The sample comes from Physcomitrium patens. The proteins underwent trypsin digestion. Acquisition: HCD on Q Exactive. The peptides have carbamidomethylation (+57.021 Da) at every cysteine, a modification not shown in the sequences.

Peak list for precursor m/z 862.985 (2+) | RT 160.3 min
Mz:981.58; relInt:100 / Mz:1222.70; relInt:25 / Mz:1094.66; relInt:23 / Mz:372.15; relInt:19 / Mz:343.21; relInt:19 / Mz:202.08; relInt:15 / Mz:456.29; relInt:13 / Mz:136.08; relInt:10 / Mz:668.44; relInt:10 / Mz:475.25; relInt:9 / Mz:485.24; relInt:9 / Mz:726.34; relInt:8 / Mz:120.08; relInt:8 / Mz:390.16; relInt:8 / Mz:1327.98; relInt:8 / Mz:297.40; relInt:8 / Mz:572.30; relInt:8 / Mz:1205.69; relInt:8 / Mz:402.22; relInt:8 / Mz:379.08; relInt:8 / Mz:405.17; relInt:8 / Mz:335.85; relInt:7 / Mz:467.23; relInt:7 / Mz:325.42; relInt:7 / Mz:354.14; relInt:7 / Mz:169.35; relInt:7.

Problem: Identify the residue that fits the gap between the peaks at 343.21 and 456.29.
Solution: Measured gap 113.08 versus residue mass 113.08: a match to leucine or isoleucine (L/I).

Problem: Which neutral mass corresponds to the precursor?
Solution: 1723.955 Da. Working: subtract the proton mass 1.00728 from the m/z, then multiply by 2.

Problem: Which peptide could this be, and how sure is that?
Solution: SNSTIQLPTDLVLPAR
Estimated confidence: 99%

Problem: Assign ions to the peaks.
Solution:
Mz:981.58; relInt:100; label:y9 / Mz:1222.70; relInt:25; label:unknown / Mz:1094.66; relInt:23; label:y10 / Mz:372.15; relInt:19; label:b4-H2O / Mz:343.21; relInt:19; label:y3 / Mz:202.08; relInt:15; label:b2 / Mz:456.29; relInt:13; label:y4 / Mz:136.08; relInt:10; label:unknown / Mz:668.44; relInt:10; label:y6 / Mz:475.25; relInt:9; label:unknown / Mz:485.24; relInt:9; label:b5-H2O / Mz:726.34; relInt:8; label:unknown / Mz:120.08; relInt:8; label:unknown / Mz:390.16; relInt:8; label:b4 / Mz:1327.98; relInt:8; label:unknown / Mz:297.40; relInt:8; label:unknown / Mz:572.30; relInt:8; label:unknown / Mz:1205.69; relInt:8; label:y11-NH3 / Mz:402.22; relInt:8; label:unknown / Mz:379.08; relInt:8; label:unknown / Mz:405.17; relInt:8; label:unknown / Mz:335.85; relInt:7; label:unknown / Mz:467.23; relInt:7; label:unknown / Mz:325.42; relInt:7; label:unknown / Mz:354.14; relInt:7; label:unknown / Mz:169.35; relInt:7; label:unknown.

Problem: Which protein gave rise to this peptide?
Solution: Peroxiredoxin-like 2A (LOC112282170, A0A2K1KJG9), residues 109 to 124.

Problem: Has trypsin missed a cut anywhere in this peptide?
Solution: It has none.

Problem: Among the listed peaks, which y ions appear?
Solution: y3, y4, y6, y9 and y10.